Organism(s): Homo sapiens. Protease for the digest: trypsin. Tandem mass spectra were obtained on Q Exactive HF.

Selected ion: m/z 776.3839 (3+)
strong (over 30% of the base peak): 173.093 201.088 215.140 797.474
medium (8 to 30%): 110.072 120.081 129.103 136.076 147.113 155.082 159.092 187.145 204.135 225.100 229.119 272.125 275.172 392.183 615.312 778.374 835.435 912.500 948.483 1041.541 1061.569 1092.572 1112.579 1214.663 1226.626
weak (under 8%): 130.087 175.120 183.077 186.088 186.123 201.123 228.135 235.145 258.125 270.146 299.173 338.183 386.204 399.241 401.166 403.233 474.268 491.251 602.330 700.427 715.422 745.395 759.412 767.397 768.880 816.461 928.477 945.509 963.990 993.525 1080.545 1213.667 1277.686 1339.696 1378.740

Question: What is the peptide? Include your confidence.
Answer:
1. AEAEAWYQTK[Carbamidomethyl]FETLQAQAGK (prob. 90%)

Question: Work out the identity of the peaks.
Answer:
120.081: imm F
129.103: y1-H2O+
130.087: y1-NH3+
136.076: imm Y
147.113: y1+
159.092: imm W
173.093: a2+
183.077: b2-H2O+
186.123: y2-H2O+
201.088: b2+
204.135: y2+
272.125: b3+
275.172: y3+
386.204: y4-NH3+
401.166: b4+
403.233: y4+
474.268: y5+
491.251: internal FETL
602.330: y6+
745.395: y13-NH3++
816.461: y8+
835.435: y14++
928.477: y15++
945.509: y9+
963.990: y16++
1092.572: y10+
1277.686: y11+
1378.740: y12+

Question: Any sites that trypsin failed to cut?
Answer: The peptide contains none.

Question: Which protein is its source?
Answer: Keratin, type II cytoskeletal 7 (KRT7, P08729), residues 277 to 296.

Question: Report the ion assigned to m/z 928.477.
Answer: The signal at m/z 928.477 is annotated y15++: the last 15 residues (WYQTKFETLQAQAGK), charge 2+.